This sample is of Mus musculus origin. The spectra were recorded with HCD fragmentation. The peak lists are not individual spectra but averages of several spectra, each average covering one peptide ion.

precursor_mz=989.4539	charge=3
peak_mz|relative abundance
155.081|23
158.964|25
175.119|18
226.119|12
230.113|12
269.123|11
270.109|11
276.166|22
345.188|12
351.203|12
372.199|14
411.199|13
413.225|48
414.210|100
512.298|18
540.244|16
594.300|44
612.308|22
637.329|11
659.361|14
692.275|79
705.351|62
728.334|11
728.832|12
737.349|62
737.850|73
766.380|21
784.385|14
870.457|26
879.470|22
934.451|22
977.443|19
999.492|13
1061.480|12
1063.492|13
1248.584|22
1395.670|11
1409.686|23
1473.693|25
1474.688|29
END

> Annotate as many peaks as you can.
int(PG) 155.081
y1 175.119
int(PGA) 226.119
int(TQ) 230.113
y2 276.166
b2 345.188
int(PGAGQ) 411.199
y3 413.225
b3-H3PO4 414.210
y4 512.298
int(PGAGQE) 540.244
b5-H3PO4 612.308
y5 659.361
b5-H2O 692.275
y14-CH4SO++ 705.351
y14-H2O++ 728.334
y14-NH3++ 728.832
y14++ 737.349
y14++ isotope 737.850
b7-H3PO4 766.380
y8-CH4SO 870.457
b8-H3PO4 879.470
y8 934.451
b8 977.443
y9-CH4SO 999.492
y9 1063.492
y11 1248.584
b13-H3PO4 1395.670
y14-CH4SO 1409.686
y14 1473.693
y14 isotope 1474.688

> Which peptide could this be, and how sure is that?
[+144.1021]-AES[+79.9663]PTPGLTQGTEPGAGQEGAM[+15.9949]FVHTR [98%]